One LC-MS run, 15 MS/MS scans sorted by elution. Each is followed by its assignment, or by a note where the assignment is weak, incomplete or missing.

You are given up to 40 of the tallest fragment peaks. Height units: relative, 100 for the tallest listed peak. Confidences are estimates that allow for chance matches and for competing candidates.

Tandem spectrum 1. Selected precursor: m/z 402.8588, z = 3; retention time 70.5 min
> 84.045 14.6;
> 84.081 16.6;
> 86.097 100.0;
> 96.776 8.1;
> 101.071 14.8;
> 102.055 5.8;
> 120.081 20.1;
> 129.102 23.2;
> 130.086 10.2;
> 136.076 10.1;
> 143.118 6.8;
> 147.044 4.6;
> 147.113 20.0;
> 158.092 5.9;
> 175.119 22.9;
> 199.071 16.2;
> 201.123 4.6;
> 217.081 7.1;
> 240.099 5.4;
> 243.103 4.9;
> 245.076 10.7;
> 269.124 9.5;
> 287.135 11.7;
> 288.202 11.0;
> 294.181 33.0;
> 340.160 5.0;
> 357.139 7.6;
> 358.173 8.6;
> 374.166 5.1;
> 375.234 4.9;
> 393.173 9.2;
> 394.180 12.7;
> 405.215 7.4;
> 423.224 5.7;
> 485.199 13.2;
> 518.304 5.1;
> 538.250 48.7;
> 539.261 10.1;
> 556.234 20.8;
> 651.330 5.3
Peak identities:
  86.097 Imm-L/I
  175.119 y1+
  101.071 a1+
  84.045 Imm-E-H2O
  539.261 y11++
  158.092 y1-NH3+
  102.055 Imm-E
Best candidate: QAADAGGAELM[Oxidation]R with an M+1 precursor
Chance of being right: 30%
Precursor neutral mass: 1205.555 Da (M+1 peak)

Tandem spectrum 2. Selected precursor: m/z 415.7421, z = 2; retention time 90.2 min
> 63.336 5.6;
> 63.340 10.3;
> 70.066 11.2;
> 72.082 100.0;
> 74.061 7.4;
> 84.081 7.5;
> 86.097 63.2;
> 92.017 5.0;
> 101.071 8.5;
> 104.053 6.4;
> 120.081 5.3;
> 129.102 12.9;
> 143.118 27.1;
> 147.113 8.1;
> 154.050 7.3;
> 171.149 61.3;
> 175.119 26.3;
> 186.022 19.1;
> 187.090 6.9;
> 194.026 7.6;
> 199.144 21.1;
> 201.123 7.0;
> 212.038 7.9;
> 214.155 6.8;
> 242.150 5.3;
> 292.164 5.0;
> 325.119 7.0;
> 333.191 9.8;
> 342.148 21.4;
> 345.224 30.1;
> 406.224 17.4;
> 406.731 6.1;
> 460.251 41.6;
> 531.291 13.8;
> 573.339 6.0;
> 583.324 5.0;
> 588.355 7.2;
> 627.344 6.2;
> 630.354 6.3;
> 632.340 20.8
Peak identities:
  72.082 Imm-V
  171.149 a2+
  199.144 b2+
  632.340 y5+
  531.291 y4+
  129.102 y1-H2O+
  70.066 Imm-P
  333.191 y2+
  147.113 y1+
  84.081 Imm-K-NH3
  74.061 Imm-T
Best candidate: VVTPTWK
Chance of being right: 50%
Precursor neutral mass: 829.470 Da

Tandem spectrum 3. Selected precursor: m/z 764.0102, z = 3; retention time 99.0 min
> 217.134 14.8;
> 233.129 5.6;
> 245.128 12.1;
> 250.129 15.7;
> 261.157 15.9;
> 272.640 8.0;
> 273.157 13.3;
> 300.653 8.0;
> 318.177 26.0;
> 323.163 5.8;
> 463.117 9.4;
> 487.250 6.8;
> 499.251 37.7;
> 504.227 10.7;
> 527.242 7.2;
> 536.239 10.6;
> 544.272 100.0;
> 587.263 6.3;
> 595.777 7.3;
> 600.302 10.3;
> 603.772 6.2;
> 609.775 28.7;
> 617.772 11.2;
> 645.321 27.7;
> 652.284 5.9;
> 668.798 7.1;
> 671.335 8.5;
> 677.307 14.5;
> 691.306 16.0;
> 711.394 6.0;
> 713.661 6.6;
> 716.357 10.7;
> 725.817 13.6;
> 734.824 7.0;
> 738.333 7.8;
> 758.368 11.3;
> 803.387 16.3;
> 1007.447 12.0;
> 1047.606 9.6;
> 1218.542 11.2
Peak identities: none
Best candidate: unknown
Precursor neutral mass: 2289.009 Da

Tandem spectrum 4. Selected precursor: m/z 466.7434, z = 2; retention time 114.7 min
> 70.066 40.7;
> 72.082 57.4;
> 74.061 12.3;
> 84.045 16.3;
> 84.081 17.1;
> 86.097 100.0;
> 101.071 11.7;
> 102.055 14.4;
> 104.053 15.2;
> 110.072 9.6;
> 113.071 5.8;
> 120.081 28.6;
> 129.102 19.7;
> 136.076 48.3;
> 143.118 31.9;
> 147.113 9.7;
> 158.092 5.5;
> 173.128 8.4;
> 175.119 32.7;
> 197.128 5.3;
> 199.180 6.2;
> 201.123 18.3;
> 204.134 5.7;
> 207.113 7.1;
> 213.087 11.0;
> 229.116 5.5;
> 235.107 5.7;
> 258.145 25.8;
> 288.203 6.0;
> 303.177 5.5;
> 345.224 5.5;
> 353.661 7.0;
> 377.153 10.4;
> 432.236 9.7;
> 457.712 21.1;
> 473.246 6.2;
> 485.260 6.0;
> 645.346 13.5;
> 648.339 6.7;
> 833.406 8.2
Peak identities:
  72.082 Imm-V
  175.119 y1+
  129.102 a2+
  104.053 Imm-M
  645.346 y5+
  432.236 y3+
  833.406 y7+
  158.092 y1-NH3+
Best candidate: VGMNVAWR
Chance of being right: 75%
Precursor neutral mass: 931.472 Da

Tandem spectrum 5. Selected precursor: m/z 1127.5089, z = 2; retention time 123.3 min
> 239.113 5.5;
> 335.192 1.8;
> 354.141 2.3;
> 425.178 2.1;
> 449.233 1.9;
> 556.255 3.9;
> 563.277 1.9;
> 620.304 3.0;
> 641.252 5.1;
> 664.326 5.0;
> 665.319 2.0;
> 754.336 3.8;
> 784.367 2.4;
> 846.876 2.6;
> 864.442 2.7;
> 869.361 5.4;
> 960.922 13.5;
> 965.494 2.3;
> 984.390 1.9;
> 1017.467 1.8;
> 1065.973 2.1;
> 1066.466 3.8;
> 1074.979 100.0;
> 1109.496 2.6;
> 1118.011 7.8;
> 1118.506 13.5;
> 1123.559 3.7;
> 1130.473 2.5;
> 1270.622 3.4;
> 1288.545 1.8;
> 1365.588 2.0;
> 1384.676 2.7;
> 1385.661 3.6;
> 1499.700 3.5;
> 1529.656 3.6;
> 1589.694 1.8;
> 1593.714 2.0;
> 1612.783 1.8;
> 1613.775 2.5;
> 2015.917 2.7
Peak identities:
  1118.506 parent-NH3++
  1118.011 parent-H2O++
  239.113 b2+
  869.361 b8+
  641.252 b6+
  664.326 y6+
  754.336 b7+
  1123.559 y11+
  1499.700 y14+
  1270.622 y12+
  1384.676 y13+
  864.442 y8+
  1130.473 b10+
  1613.775 y15+ M+1
  354.141 b3+
  965.494 y9+
  425.178 b4+
  449.233 y4+
  563.277 y5+
  335.192 y3+
  1612.783 y15+
  1288.545 b12+
  1589.694 b15+
Best candidate: HTDATDIDNFSATSITNNSTK with an M+1 precursor
Chance of being right: 85%
Molecular formula: C92H145N27O39
Bond coverage: 14 of 20
Precursor neutral mass: 2253.003 Da (M+1 peak)
Residues the ladder does not order: H1-T2, T5-D6, S11-A12, S14-I15, S19-K21

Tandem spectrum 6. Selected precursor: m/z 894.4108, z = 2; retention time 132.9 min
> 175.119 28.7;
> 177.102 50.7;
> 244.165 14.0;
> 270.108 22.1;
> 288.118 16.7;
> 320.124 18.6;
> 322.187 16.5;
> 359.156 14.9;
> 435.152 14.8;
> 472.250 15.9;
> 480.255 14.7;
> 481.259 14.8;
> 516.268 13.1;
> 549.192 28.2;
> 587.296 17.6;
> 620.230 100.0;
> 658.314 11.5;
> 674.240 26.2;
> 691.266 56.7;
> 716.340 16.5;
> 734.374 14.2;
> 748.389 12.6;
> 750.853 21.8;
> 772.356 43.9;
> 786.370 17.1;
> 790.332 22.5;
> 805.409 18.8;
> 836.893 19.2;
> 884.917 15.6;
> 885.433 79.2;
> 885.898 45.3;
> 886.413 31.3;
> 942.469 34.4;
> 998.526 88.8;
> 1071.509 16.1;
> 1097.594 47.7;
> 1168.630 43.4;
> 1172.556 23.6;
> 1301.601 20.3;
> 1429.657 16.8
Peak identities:
  885.898 parent-NH3++
  942.469 y7+
  175.119 y1+
  1172.556 y9+
  270.108 b3-H2O+
  750.853 y12++
  1301.601 y10+
  836.893 y14++
  805.409 y6+
  786.370 y13++
  1429.657 y11+
  288.118 b3+
  322.187 y2+
  1071.509 y8+
  359.156 b4+
  734.374 y5+
  516.268 y3+
Best candidate: DTAAQETEHAFAH[Carbamidomethyl]FR
Chance of being right: 75%
Precursor neutral mass: 1786.807 Da

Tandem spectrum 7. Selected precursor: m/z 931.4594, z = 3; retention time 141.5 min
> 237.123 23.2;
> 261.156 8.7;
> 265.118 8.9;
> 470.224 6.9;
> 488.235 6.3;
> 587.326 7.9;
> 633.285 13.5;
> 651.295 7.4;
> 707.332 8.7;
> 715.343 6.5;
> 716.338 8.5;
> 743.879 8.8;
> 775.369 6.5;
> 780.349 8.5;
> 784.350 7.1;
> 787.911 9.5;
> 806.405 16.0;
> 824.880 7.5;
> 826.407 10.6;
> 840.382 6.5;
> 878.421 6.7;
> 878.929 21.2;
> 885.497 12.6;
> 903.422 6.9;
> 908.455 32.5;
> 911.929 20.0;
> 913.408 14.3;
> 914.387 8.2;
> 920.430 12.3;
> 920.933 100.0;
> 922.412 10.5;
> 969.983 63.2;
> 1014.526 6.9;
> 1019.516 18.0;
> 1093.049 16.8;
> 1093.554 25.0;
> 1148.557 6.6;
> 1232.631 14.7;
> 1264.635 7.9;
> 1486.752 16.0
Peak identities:
  969.983 y18++
  908.455 y9+
  1093.554 y20++ M+1
  237.123 a2+
  1019.516 y19++
  1093.049 y20++
  1232.631 y12+
  265.118 b2+
  707.332 PITEEH internal
  1264.635 y24++
  1148.557 b11-NH3+
Best candidate: TYGSAQFVPITEEHPQVGQSPYAASK
Chance of being right: 60%
Precursor neutral mass: 2791.356 Da

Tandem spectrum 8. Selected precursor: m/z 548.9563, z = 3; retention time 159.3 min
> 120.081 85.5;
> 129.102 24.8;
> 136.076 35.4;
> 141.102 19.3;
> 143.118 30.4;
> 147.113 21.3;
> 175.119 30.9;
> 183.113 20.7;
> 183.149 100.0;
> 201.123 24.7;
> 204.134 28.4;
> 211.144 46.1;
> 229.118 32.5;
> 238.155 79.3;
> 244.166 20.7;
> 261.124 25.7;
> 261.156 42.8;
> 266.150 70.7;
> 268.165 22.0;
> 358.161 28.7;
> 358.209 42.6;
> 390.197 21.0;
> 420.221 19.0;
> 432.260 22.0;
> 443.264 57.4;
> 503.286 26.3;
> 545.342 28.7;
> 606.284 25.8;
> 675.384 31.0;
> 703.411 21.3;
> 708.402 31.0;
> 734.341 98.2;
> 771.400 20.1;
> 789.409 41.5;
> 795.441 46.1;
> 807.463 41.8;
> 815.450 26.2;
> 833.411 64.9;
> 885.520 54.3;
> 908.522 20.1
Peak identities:
  261.156 y3+
  204.134 y2+
  503.286 y5+
  129.102 y1-H2O+
  201.123 b2+
  147.113 y1+
  390.197 y4+
  183.113 b2-H2O+
Best candidate: SLGN[Deamidated]VVDPM[Oxidation]VIIEGGK
Chance of being right: 75%
Precursor neutral mass: 1643.847 Da

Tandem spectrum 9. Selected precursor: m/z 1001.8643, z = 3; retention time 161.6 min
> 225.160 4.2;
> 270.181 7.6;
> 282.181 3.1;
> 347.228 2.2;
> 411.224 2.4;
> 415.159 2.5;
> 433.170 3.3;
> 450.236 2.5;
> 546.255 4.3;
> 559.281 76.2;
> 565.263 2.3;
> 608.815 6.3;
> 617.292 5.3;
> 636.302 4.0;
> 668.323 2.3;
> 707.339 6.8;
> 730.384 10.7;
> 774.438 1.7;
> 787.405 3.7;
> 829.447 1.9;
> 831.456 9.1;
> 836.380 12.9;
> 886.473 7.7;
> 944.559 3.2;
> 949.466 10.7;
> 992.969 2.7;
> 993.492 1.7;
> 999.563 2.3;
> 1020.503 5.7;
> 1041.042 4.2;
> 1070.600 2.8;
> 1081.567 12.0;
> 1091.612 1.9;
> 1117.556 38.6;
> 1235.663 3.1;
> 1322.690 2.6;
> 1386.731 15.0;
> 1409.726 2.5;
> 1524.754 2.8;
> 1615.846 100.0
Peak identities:
  608.815 y10++
  787.405 y13++
Best candidate: TRLEQVLC[Carbamidomethyl]WLEQTKPDLLC[Carbamidomethyl]LQETK with an M+2 precursor
Chance of being right: 50%
Precursor neutral mass: 3002.571 Da (M+2 peak)

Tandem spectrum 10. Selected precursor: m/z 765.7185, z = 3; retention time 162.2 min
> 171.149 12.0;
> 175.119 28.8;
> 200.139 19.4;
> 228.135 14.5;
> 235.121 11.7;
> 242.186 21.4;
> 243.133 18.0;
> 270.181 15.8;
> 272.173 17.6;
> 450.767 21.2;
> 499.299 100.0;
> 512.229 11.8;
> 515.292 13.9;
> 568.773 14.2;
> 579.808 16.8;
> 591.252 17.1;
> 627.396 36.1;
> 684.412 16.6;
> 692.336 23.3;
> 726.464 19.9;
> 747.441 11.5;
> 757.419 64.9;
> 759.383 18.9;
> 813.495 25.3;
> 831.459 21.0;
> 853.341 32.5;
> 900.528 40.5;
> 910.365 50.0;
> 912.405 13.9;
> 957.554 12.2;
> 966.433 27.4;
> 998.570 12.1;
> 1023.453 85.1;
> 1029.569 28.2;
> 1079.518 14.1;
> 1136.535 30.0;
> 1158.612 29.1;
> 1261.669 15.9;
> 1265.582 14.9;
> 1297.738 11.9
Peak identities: none
Best candidate: unassigned
Precursor neutral mass: 2294.134 Da

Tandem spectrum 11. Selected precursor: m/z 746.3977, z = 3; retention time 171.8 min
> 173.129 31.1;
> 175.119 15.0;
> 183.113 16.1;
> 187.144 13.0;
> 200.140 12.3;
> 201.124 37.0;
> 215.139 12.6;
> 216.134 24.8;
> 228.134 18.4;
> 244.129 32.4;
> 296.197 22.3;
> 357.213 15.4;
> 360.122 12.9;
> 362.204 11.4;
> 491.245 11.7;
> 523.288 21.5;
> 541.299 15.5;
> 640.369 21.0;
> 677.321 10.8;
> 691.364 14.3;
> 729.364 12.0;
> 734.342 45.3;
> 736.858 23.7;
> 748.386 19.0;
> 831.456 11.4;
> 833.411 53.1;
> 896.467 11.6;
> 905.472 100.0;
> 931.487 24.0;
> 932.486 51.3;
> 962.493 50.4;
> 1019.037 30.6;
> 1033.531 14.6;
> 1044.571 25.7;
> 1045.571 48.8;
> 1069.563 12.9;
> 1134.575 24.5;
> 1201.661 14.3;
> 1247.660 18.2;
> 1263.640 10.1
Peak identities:
  905.472 y18++
  962.493 y19++
  201.124 b2+
  244.129 y2-NH3+
  173.129 a2+
  1019.037 y20++
  296.197 b3-H2O+
  748.386 y7+
  228.134 IN internal
  183.113 b2-H2O+
  357.213 VGSI internal
  691.364 y6+
  187.144 TI-CO internal
  1069.563 y21++
  215.139 TI internal
  200.140 IN-CO internal
  729.364 y14++
  491.245 y4+
  896.467 y18-H2O++
  362.204 y3+
  1263.640 y12+
Best candidate: VTINPALAHGISSEVGSIETGK[Carbamidomethyl]
Chance of being right: 30%
Precursor neutral mass: 2236.171 Da

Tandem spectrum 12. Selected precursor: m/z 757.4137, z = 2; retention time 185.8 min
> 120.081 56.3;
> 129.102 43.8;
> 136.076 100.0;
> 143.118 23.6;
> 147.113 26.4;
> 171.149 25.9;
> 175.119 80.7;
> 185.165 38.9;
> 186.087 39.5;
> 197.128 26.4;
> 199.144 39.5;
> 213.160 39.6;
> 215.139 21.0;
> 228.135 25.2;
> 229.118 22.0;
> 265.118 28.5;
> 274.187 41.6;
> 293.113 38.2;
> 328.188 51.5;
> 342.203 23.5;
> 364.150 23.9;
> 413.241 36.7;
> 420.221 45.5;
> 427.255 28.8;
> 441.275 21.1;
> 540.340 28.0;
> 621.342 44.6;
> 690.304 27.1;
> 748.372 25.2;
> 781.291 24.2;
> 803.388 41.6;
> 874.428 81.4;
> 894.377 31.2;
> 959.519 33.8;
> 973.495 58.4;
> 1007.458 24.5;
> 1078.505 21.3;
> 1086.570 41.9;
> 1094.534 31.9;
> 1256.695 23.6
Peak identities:
  874.428 y8+
  175.119 y1+
  973.495 y9+
  328.188 b3+
  1086.570 y10+
  803.388 y7+
  274.187 y2+
  199.144 b2+
  427.255 b4+
  540.340 b5+
  690.304 y6+
  171.149 a2+
  342.203 EVL internal
Best candidate: VVEVLVALDDADVR with an M+1 precursor
Chance of being right: 90%
Molecular formula: C66H113N17O23
Bond coverage: 9 of 13
Precursor neutral mass: 1512.813 Da (M+1 peak)
Residues the ladder does not order: D9-D12

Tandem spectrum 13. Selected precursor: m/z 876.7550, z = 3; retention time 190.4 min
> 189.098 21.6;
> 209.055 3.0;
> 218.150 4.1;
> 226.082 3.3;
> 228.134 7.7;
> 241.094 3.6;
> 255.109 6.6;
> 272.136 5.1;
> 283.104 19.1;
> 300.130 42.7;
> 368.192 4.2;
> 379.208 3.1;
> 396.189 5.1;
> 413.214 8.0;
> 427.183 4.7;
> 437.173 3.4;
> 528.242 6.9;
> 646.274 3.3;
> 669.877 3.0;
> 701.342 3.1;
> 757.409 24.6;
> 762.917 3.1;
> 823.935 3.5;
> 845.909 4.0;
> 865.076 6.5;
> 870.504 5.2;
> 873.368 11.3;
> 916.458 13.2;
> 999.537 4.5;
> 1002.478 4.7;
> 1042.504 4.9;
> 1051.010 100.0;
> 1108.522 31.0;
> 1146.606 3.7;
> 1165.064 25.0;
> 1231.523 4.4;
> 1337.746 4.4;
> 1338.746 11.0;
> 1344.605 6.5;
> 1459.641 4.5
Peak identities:
  1051.010 y19++
  300.130 b2+
  1108.522 y20++
  1165.064 y21++
  757.409 y7+
  283.104 b2-NH3+
  916.458 y16++
  413.214 b3+
  528.242 b4+
  272.136 a2+
  396.189 b3-NH3+
  1042.504 y19-NH3++
  1002.478 y18++
  427.183 PAEE internal
  999.537 y9+
  218.150 y2+
  1146.606 y10+
  379.208 y7++
Best candidate: [Carbamidomethyl]-NQIDPGDGEDRDLFELPAEELAK
Chance of being right: 25%
Precursor neutral mass: 2627.243 Da

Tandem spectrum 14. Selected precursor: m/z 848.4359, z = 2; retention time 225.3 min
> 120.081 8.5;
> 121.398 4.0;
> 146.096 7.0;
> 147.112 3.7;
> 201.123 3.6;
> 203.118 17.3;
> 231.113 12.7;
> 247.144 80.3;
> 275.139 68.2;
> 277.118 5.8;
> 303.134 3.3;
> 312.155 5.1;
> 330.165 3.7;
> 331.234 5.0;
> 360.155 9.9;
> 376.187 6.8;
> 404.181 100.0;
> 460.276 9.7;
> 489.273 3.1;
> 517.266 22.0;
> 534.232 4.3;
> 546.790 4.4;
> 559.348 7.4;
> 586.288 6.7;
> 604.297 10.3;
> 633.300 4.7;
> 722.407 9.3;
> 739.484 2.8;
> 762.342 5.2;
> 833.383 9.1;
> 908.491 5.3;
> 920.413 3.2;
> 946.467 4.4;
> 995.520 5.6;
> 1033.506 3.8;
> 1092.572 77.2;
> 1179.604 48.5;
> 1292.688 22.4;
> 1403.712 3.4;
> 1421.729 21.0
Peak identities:
  404.181 b3+
  247.144 a2+
  1092.572 y9+
  275.139 b2+
  1179.604 y10+
  1292.688 y11+
  517.266 b4+
  1421.729 y12+
  604.297 b5+
  460.276 y4+
  722.407 y6+
  120.081 Imm-F
  559.348 y5+
  376.187 a3+
  586.288 b5-H2O+
  277.118 FE internal
  995.520 y8+
  908.491 y7+
  762.342 PSWYVE internal
  312.155 ELS-H2O internal
  331.234 y3+
  633.300 PSWYV internal
  546.790 y9++
  534.232 PSWY internal
  147.112 y1+
  330.165 ELS internal
  201.123 LS internal
  1403.712 y12-H2O+
  489.273 a4+
Best candidate: [Delta:H(2)C(2)]-TFELSPSWYVEALK
Chance of being right: 70%
Precursor neutral mass: 1694.857 Da

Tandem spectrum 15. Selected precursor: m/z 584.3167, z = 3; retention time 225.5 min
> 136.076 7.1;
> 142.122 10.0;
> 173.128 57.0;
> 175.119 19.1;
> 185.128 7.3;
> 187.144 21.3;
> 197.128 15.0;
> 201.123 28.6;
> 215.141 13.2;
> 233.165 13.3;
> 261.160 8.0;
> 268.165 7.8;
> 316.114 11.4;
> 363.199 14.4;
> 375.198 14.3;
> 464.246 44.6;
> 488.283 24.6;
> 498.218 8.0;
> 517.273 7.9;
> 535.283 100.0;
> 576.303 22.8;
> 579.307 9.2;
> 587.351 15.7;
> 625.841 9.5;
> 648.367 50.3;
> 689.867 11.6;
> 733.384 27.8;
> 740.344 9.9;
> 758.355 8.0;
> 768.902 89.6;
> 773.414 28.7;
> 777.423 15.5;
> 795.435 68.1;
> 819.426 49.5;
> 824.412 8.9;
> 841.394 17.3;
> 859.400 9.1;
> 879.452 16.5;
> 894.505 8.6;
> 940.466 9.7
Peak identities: none
Best candidate: no confident match
Precursor neutral mass: 1749.928 Da

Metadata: Cleavage enzyme: trypsin. Tandem mass spectra were obtained on Q Exactive by means of HCD fragmentation.